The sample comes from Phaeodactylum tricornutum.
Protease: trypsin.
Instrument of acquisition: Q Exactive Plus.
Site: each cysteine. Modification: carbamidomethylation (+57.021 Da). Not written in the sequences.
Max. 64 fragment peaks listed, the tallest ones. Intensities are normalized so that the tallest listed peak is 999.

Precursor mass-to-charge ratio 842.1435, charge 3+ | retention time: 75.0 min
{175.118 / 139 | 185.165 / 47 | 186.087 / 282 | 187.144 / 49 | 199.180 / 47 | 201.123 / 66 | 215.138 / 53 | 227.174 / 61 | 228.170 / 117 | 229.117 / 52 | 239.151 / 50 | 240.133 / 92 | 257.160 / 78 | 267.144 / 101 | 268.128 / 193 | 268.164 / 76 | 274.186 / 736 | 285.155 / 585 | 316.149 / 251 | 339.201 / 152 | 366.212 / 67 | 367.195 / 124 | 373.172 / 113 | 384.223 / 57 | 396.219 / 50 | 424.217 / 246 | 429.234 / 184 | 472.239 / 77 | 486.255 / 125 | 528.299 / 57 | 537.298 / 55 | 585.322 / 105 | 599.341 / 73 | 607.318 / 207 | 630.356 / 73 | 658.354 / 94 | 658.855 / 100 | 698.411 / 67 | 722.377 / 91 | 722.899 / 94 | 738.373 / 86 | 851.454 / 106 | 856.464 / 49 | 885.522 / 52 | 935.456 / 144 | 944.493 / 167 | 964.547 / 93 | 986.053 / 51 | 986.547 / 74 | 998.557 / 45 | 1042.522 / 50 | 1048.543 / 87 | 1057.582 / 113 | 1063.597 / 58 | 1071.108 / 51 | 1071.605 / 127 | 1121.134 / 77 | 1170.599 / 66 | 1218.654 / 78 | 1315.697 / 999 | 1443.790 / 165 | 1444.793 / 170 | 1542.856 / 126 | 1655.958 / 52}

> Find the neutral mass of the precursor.
It is 2523.409 Da, since (m/z − 1.00728) × 3 gives that value.

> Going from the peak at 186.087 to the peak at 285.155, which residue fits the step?
Subtraction gives 99.068, which matches the residue mass of valine (V) (99.068).

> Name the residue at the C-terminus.
R, arginine.

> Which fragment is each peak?
mz,ion
175.118,y1+ +R
274.186,y2+ +V
607.318,y5+ +FAD
935.456,y8+ +NVD
1048.543,y9+ +I
1218.654,y11+ +GL
1315.697,y12+ +P
658.354,y12++
1443.790,y13+ +K
1542.856,y14+ +V
1655.958,y15+ +I
986.053,y18++ +SDI
1071.108,y20++ +GI
186.087,b2+ +QG
285.155,b3+ +V
384.223,b4+ +V
267.144,b3-H2O+
268.128,b3-NH3+
366.212,b4-H2O+
367.195,b4-NH3+
424.217,b5-NH3+
537.298,b6-NH3+
738.373,b8-H2O+
851.454,b9-H2O+
964.547,b10-H2O+
257.160,a3+
199.180,int II-CO
201.123,int IS
227.174,int II
228.170,int VK
229.117,int DI
268.164,int PGL
316.149,int ISD
373.172,int GISD
429.234,int ISDI
658.855,y12++ iso1
986.547,y18++ iso1
1071.605,y20++ iso1
1444.793,y13+ iso1

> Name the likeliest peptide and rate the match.
QGVVGISDIIVKPGLINVDFADVR
Estimated confidence: high, 99%

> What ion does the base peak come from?
That peak, m/z 1315.697, is y12+: the last 12 residues (PGLINVDFADVR), charge 1+.